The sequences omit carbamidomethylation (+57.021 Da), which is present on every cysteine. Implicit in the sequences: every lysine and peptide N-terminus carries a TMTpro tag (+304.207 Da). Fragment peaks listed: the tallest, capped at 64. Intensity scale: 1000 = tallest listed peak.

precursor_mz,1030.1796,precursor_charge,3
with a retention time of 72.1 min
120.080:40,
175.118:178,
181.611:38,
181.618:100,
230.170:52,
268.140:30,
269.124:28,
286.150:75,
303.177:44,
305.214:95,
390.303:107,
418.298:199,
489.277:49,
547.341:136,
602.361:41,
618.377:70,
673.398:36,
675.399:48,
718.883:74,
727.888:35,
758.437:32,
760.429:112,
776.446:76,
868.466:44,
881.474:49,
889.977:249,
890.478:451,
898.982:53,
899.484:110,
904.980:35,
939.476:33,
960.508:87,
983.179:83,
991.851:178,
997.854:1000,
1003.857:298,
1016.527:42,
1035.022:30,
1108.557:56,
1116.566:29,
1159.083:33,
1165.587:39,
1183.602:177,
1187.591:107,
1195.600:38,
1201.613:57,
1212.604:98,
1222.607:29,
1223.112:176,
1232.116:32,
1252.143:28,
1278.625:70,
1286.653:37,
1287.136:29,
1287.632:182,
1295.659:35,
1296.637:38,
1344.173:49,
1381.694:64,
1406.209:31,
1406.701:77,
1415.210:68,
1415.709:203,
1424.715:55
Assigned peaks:
120.08,imm. F
175.12,y1
286.15,y2-NH3
303.18,y2
305.21,whole tag
390.30,a1
418.30,b1
489.28,y4
547.34,b2
602.36,y5
618.38,b3
673.40,y6
675.40,b4
718.88,y14-H2O^2
727.89,y14^2
758.44,b5-H2O
760.43,y7
776.45,b5
889.98,y17-H3PO4^2
890.48,y17-H3PO4^2 isotope
960.51,y9
1183.60,y12-H2O
1201.61,y12
1212.60,b9
1222.61,y24-H3PO4^2
1287.14,y25-H3PO4^2
Top candidate: IEAGTFSSDLQT[Phospho]PRPGSAESALSVQR (medium, 75%) / IEAGTFSSDLQTPRPGS[Phospho]AESALSVQR (very low, 20%)
The site of the modification is ambiguous.
Source protein: Palmitoyltransferase ZDHHC8 (ZDHHC8, Q9ULC8) | Position in protein: 321-346 | Precursor neutral mass: 3087.517 Da

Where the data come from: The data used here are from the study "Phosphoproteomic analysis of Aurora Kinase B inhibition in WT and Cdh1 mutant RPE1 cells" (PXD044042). This one is from Homo sapiens. Sample conditions: strain: RPE1; material: cells; tmt mix: wild type and Cdh1 mutant, barasertib and untreated. enzyme=trypsin. MS instrument: Orbitrap Eclipse | fragmentation: HCD.